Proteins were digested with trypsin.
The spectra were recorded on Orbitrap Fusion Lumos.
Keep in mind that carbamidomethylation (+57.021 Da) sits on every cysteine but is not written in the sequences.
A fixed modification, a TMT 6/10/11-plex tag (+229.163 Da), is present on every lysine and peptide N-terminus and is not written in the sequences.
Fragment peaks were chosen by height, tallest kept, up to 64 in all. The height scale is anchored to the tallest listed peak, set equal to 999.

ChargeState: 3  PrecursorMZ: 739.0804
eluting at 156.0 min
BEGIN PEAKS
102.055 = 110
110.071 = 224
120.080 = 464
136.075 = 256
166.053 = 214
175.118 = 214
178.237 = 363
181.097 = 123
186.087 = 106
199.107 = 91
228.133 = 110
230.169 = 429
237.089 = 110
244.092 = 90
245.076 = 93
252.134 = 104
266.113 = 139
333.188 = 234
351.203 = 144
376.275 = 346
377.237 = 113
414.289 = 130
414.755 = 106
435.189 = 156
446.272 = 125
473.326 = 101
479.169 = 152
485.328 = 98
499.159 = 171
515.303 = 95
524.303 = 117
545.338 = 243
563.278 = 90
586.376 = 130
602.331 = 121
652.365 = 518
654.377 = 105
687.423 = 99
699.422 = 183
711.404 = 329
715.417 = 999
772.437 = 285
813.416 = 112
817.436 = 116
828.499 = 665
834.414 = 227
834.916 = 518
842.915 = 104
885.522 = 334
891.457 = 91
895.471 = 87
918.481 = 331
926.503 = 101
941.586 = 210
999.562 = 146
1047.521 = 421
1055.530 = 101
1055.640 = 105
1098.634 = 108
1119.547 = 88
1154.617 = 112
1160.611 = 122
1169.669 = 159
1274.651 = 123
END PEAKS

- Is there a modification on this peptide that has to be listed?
  No, nothing to report.

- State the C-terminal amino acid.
  Arginine (R).

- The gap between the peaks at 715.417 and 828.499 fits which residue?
  Gap 113.082: leucine or isoleucine (L/I), residue mass 113.084.

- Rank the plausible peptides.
  AIATELLNLECNVVIASR
Chance of being right: 0.99

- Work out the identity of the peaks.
  175.118 [y1] | 333.188 [y3] | 446.272 [y4] | 545.338 [y5] | 918.481 [y8] | 1047.521 [y9] | 1160.611 [y10] | 1274.651 [y11] | 414.289 [b2] | 485.328 [b3] | 586.376 [b4] | 715.417 [b5] | 828.499 [b6] | 941.586 [b7] | 1055.640 [b8] | 687.423 [a5] | 102.055 [immonium E] | 230.169 [intact tag]

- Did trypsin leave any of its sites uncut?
  Missed sites: 0.

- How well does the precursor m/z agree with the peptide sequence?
  The calculated m/z is 739.0821, so the error is -2.3 ppm.